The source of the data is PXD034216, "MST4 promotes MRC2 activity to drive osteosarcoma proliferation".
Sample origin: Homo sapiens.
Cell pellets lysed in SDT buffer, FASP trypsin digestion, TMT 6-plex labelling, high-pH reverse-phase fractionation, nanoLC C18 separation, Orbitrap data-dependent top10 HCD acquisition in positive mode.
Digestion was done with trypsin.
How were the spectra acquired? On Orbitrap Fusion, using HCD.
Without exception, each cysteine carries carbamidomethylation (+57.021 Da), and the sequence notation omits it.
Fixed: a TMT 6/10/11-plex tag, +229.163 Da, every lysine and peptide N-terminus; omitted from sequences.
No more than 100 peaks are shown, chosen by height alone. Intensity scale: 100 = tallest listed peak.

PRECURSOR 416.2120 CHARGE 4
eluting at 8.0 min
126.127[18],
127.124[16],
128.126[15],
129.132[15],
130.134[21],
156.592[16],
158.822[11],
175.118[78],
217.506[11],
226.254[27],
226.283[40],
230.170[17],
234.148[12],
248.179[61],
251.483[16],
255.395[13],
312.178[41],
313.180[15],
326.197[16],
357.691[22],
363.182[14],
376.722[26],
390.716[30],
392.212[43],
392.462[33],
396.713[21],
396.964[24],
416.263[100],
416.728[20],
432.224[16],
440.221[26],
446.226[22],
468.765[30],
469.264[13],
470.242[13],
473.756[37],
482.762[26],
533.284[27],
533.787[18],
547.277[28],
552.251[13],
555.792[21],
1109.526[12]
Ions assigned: y1 175.118 | y2 312.178 | y2 2+ 156.592 | b3 2+ 326.197 | b4 2+ 390.716 | b6 2+ 482.762 | b7 2+ 547.277 | y4-NH3 552.251 | b6-H2O 2+ 473.756 | whole tag 230.170 | reporter 126.127 | reporter 127.124 | reporter 128.126 | reporter 129.132 | reporter 130.134 | y2 iso1 313.180
Peptide: QHREPSEQEHR
ID confidence: 0.99
Alternatives: none
Modifications: only the fixed ones
Theoretical neutral mass: 1660.8233 Da
Precursor error: -2.6 ppm
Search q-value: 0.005
From protein: Smad nuclear-interacting protein 1 (SNIP1, Q8TAD8)
Observed mass: 1660.819 Da